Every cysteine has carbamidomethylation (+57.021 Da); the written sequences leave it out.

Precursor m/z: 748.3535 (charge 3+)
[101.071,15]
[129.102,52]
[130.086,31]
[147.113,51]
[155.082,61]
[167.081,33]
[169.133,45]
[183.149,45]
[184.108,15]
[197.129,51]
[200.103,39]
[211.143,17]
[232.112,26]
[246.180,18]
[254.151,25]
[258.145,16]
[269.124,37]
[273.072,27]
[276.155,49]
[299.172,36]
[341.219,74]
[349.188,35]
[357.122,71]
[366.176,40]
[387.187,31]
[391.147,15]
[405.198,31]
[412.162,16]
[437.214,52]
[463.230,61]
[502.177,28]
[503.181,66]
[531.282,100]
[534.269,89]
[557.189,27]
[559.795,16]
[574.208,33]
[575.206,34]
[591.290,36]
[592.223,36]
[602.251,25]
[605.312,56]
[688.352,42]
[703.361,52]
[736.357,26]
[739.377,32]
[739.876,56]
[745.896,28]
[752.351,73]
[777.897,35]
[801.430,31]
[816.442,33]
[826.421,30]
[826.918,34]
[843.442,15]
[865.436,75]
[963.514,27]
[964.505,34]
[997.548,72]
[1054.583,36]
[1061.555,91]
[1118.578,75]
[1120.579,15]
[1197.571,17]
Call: QMNMSPPPGNAGPVIM[Oxidation]SIEEK
Chance of being right: 0.99
Other candidates: nothing close
Molecular formula: C94H155N25O32S3
Bond coverage: 11 of 20
Protein: Polyadenylate-binding protein 2 (PABPN1, Q86U42)
Residues: 146-166
Protein's organism: Homo sapiens
Stretches of unproven order: Q1-S5, P7-A11, S17-I18
Ions assigned:
[101.071,15] = a1
[129.102,52] = y1-H2O
[130.086,31] = y1-NH3
[147.113,51] = y1
[155.082,61] = n/a
[167.081,33] = n/a
[169.133,45] = n/a
[183.149,45] = n/a
[184.108,15] = n/a
[197.129,51] = n/a
[200.103,39] = n/a
[211.143,17] = n/a
[232.112,26] = a2
[246.180,18] = n/a
[254.151,25] = int(GPV)
[258.145,16] = y2-H2O
[269.124,37] = int(PGN)
[273.072,27] = n/a
[276.155,49] = y2
[299.172,36] = n/a
[341.219,74] = n/a
[349.188,35] = int(PPPG)
[357.122,71] = b3-NH3
[366.176,40] = int(PPGN)
[387.187,31] = y3-H2O
[391.147,15] = n/a
[405.198,31] = y3
[412.162,16] = n/a
[437.214,52] = int(PPGNA)
[463.230,61] = int(PPPGN)
[502.177,28] = n/a
[503.181,66] = n/a
[531.282,100] = y9²⁺
[534.269,89] = int(PPPGNA)
[557.189,27] = n/a
[559.795,16] = y10²⁺
[574.208,33] = b5-H2O
[575.206,34] = n/a
[591.290,36] = n/a
[592.223,36] = b5
[602.251,25] = n/a
[605.312,56] = y5
[688.352,42] = y6-CH4SO
[703.361,52] = n/a
[736.357,26] = n/a
[739.377,32] = n/a
[739.876,56] = n/a
[745.896,28] = y15-CH4SO²⁺
[752.351,73] = y6
[777.897,35] = y15²⁺
[801.430,31] = n/a
[816.442,33] = n/a
[826.421,30] = y16²⁺
[826.918,34] = y16²⁺ iso1
[843.442,15] = n/a
[865.436,75] = y7
[963.514,27] = n/a
[964.505,34] = y8
[997.548,72] = n/a
[1054.583,36] = y10-CH4SO
[1061.555,91] = y9
[1118.578,75] = y10
[1120.579,15] = n/a
[1197.571,17] = n/a

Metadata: The sample was taken from Homo sapiens. Sample conditions: method: Q Exactive, LC-MS/MS. The enzyme used for digestion was trypsin. The data were collected using HCD fragmentation.